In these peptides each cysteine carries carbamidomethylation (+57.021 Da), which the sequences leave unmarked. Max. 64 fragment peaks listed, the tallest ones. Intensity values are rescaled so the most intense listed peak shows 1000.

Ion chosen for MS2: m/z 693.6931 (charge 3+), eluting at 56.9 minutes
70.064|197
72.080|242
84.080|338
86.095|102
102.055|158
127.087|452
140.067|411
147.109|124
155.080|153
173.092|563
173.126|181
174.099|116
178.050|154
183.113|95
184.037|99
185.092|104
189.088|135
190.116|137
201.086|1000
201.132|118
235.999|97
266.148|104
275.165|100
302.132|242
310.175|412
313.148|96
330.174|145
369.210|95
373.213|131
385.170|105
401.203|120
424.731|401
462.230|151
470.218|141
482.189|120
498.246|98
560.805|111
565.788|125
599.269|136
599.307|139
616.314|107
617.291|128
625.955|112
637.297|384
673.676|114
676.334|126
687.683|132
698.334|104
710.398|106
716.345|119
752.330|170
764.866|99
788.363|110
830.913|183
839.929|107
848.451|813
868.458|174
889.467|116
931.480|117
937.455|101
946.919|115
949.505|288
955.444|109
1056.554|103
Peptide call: AETVSEVSVGK[+43.0058]TPNEVVYK (confidence 40%) / something else (confidence 60%)
Precursor neutral mass: 2078.057 Da
Labelled peaks: 310.18 is y2; 848.45 is y7; 424.73 is y7^2; 949.51 is y8; 560.81 is y9^2; 839.93 is y15^2; 889.47 is y16^2; 201.09 is b2; 302.13 is b3; 401.20 is b4; 716.35 is b7; 565.79 is b11^2; 616.31 is b12^2; 931.48 is y8-18; 470.22 is b5-18; 599.27 is b6-18; 698.33 is b7-18; 173.09 is a2; 687.68 is prec-18^3; 313.15 is internal TPN; 330.17 is internal GK[+43.0058]T; 70.06 is immonium P; 72.08 is immonium V; 84.08 is immonium K-17; 102.06 is immonium E

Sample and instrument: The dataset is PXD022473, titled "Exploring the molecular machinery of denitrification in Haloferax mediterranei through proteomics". Organism: Haloferax mediterranei ATCC 33500. Sample details: strain: R-4 (ATCC 33500); material: membrane fraction (detergent micelles); genotype: wild type; treatment: anaerobic with 50 mM nitrate (denitrifying); time: 6 days anaerobic incubation; medium: 20% salt water with 0.5% yeast extract; extract: Triton X-100 solubilised membrane proteins; method: reversed-phase peptide LC, positive ESI QTOF, Auto MS/MS. The digest was prepared with trypsin. These are CID spectra.